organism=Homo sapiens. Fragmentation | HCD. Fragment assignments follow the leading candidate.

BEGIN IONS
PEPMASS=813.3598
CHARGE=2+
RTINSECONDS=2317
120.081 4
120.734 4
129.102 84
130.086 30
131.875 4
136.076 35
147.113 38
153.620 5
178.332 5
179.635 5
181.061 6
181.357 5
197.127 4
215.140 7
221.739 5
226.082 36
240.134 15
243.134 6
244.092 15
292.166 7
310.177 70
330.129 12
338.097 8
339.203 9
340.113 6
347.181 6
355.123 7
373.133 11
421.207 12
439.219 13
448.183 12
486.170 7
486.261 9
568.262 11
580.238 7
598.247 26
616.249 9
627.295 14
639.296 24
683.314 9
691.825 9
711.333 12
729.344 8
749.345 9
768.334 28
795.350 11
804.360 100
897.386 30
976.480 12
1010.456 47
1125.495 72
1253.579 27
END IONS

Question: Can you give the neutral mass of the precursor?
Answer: 1624.705 Da, i.e. (m/z − 1.00728) × 2.

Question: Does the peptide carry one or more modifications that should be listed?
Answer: No modifications to list.

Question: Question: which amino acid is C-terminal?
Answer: That is lysine (K).

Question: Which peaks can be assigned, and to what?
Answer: 804.36 -> parent-H2O^2+; 129.10 -> y1-H2O; 1125.50 -> y9; 310.18 -> y2; 1010.46 -> y8; 147.11 -> y1; 226.08 -> b2-H2O; 136.08 -> imm. Y; 897.39 -> y7; 130.09 -> y1-NH3; 768.33 -> y6; 1253.58 -> y10; 598.25 -> b5-H2O; 639.30 -> y5; 244.09 -> b2; 627.30 -> y10^2+; 439.22 -> y3; 421.21 -> y3-H2O; 330.13 -> EEA internal; 711.33 -> b6-H2O; 568.26 -> y4; 373.13 -> b3; 691.83 -> y11^2+; 683.31 -> y11-NH3^2+; 616.25 -> b5; 729.34 -> b6; 215.14 -> LE-CO internal; 355.12 -> b3-H2O; 292.17 -> y2-H2O; 243.13 -> LE internal

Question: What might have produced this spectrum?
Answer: ENEKDLEEAEEYK - 99%

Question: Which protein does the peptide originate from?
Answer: Tubulin-specific chaperone A (TBCA, O75347), residues 83 to 95.

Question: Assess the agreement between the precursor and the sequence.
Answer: Calc. m/z 813.3625, error -3.3 ppm.

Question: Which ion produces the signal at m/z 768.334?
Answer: m/z 768.334 = y6; the last 6 residues (EAEEYK), charge 1+.

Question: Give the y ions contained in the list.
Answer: y1, y2, y3, y4, y5, y6, y7, y8, y9, y10 and y11.